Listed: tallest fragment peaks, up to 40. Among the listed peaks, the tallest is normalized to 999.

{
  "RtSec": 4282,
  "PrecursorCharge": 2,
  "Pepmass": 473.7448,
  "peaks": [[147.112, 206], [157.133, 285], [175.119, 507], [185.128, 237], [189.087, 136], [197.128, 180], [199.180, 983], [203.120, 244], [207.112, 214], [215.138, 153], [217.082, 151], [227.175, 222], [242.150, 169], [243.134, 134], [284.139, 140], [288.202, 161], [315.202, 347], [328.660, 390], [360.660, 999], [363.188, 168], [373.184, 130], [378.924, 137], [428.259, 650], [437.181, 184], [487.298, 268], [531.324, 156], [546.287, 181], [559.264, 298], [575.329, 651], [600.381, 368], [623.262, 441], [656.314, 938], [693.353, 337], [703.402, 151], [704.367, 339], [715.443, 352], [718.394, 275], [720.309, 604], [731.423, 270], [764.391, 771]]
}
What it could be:
#1 LLPWM(ox)DR - 0.95
Modifications: oxidation on M5
Calculated monoisotopic mass: 945.4742 Da
Error: +0.9 ppm
Explained intensity: 42%
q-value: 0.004
Source protein: Transcobalamin-2 (Tcn2, Q9R0D6)
Position in protein: 38-44
Protein's organism: Rattus norvegicus
Labelled peaks: 175.119 = y1, 199.180 = a2, 227.175 = b2, 328.660 = y5-CH4SO++, 360.660 = y5++, 373.184 = y3-CH4SO, 437.181 = y3, 559.264 = y4-CH4SO, 623.262 = y4, 656.314 = y5-CH4SO, 720.309 = y5

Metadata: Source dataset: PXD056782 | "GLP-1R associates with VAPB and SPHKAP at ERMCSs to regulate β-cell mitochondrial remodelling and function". Sample: Rattus norvegicus. The sample: material: beta cell line (insulinoma cells); extract: anti-FLAG co-immunoprecipitate, on-bead tryptic digest. Peptides were produced with trypsin as the protease. The instrument in this experiment was Q Exactive; ions were fragmented by HCD.